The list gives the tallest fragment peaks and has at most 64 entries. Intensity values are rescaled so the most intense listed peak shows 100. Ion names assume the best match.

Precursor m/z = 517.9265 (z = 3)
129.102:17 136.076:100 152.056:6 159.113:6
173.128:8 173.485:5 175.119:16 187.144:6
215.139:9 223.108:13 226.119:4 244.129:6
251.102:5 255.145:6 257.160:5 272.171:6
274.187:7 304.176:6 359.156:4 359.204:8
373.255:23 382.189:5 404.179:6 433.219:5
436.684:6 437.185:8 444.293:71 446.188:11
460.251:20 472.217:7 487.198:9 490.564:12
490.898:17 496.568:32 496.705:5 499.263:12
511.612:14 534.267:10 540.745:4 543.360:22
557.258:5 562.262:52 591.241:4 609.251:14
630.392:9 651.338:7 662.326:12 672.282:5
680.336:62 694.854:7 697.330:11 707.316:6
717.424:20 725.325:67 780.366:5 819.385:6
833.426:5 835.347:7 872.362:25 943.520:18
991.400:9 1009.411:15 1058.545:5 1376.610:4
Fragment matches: y1 +R (175.119), y2 +V (274.187), y3 +V (373.255), y4 +A (444.293), y5 +V (543.360), y6 +S (630.392), y7 +S (717.424), y9 +PE (943.520), y10 +D (1058.545), y12++ +DK (651.338), y13++ +S (694.854), b2 +YS (251.102), b5 +DKD (609.251), b7 +PE (835.347), b9 +SS (1009.411), y2-NH3 (257.160), b5-H2O (591.241), b9-H2O (991.400), a2 (223.108), internal DK (244.129), internal DKD (359.156), internal SDKD (446.188), immonium Y (136.076)
Best match: YSDKDPESSVAVVR
Probability correct: 99%
Modifications: none
Precursor mass error: +0.0 ppm
Source protein: RRM domain-containing protein (CHLRE_02g101950v5, A0A2K3E2C0)
Location: 95-108
Neutral mass: 1550.758 Da

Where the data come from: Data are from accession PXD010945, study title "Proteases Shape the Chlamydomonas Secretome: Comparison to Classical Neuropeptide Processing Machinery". The origin of the sample is Chlamydomonas reinhardtii. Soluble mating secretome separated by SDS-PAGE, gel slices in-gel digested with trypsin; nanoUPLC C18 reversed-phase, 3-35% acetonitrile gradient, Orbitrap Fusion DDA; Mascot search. Enzyme used for proteolysis: trypsin. MS used: Orbitrap Fusion.